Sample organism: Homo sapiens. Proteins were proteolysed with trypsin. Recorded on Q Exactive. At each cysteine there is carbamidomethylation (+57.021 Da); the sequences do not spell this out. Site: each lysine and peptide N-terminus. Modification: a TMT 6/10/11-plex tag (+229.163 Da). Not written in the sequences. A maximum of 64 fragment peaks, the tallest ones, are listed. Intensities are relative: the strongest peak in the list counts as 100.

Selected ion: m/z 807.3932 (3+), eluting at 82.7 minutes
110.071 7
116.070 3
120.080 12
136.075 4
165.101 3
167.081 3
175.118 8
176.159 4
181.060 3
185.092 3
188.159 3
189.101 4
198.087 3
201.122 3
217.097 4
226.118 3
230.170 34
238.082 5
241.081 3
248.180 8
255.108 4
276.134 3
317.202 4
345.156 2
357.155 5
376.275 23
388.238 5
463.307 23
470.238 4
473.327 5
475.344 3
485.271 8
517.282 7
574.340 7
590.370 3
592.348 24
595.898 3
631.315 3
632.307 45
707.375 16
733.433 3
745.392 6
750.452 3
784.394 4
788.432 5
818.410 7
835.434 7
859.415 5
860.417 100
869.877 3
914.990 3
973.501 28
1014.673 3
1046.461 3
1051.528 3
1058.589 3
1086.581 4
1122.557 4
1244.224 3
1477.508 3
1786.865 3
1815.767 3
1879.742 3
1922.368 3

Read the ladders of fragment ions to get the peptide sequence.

The precursor is at m/z 807.3932, its charge is 3+, and its neutral mass is 2419.158 Da.

Series: y; read from: C-terminus; start: water plus a proton (19.018):
y1 376.275: +357.257 = K(+229.16)
y2 463.307: +87.032 = S
y3 592.348: +129.041 = E
y4 707.375: +115.027 = D
y5 835.434: +128.059 = Q
The last y ion falls 1584.73 short of MH+, which corresponds to a gap that this step does not resolve

b fragments, read from the N-terminus, starting with one proton (1.007):
b1 317.202: +316.195 = S with the terminal +229.16
b2 388.238: +71.036 = A
b3 517.282: +129.044 = E
b4 632.307: +115.025 = D
b5 745.392: +113.085 = L/I
b6 860.417: +115.025 = D
b7 973.501: +113.084 = L/I
b8 1086.581: +113.080 = L/I

From b 1086.581, y 835.434 and the neutral mass: 499.16 = a gap that this step does not resolve

From these steps alone: SAEDLDLL[gap 499.16]QDESK. L stands for leucine or isoleucine, which have the same mass.

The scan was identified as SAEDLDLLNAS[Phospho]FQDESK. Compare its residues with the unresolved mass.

Gap 499.16 -> NAS[Phospho]F (499.147)
The peptide's calculated mass is 2419.156 Da.

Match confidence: 0.99
Peak annotations: immonium F = 120.08, intact tag = 230.17, internal FQ = 276.13, b1 = 317.20, y1 = 376.28, b2 = 388.24, y2 = 463.31, b3 = 517.28, y3-H2O = 574.34, y3 = 592.35, b4 = 632.31, y4 = 707.38, b5 = 745.39, y5-NH3 = 818.41, y5 = 835.43, b6 = 860.42, b7 = 973.50, y7-H3PO4 = 1051.53, a8 = 1058.59, b8 = 1086.58, y8-H3PO4 = 1122.56